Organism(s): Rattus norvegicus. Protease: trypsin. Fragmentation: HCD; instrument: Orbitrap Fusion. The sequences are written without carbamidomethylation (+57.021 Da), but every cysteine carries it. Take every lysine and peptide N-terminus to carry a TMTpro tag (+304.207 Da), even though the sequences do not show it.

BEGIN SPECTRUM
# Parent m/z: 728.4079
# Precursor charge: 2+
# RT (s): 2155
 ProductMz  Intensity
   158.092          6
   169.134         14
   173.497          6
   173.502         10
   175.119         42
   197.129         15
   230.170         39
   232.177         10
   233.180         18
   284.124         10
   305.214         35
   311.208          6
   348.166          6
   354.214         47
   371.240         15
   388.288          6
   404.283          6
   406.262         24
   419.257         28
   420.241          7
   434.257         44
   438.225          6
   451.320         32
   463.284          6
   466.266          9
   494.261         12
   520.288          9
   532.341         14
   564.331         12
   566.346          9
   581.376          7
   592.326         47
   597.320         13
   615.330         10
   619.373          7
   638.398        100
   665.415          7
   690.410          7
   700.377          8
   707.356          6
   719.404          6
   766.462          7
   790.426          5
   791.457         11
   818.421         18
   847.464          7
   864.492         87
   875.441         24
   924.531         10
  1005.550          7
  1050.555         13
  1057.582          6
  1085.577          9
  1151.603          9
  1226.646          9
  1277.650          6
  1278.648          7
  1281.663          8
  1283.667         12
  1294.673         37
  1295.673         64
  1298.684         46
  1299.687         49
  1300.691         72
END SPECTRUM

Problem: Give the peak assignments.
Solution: 638.398 y6, 864.492 y8, 354.214 y3-17, 592.326 b3, 175.119 y1, 305.214 tag ion, 406.262 b1, 875.441 b6, 818.421 b5, 371.240 y3, 1050.555 y10, 494.261 internal-PEGPL, 564.331 a3, 284.124 internal-GEP, 1085.577 b8, 847.464 y8-17, 581.376 y5, 1057.582 a8, 463.284 b2, 719.404 prec-18^2, 158.092 y1-17, 790.426 a5

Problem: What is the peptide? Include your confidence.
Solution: TGEPEGPLPVR (prob. 0.99)
Looks chimeric with: NISATVDK (2+), giving 451.320 y1, 532.341 b2, 566.346 y2, 619.373 b3, 665.415 y3, 690.410 b4, 766.462 y4, 791.457 b5, 924.531 y6, 1005.550 b7